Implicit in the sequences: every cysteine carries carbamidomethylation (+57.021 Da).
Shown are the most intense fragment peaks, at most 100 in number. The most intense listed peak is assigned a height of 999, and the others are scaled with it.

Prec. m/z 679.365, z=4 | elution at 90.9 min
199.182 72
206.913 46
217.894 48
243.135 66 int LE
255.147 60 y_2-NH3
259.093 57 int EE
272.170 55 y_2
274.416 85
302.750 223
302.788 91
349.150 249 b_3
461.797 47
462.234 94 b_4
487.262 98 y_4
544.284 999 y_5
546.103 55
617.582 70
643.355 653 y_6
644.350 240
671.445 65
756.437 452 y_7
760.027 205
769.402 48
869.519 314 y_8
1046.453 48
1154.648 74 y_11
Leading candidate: ANYLLNSTIAGLEEADAVLLVGTNPR (confidence 0.90)
Modified residues: none
Formula: C119H196N32O40
Theoretical neutral mass: 2713.4287 Da
Matched intensity: 70%
Bond coverage: 9 of 25
Neutral mass: 2713.431 Da
Order not shown by the fragments: A1-Y3, L5-A15, D16-V18, T23-N24, P25-R26

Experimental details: Biological source: Drosophila melanogaster. The sample: material: flight muscle. Digestion protease: trypsin. Which instrument and fragmentation? Q Exactive HF and HCD.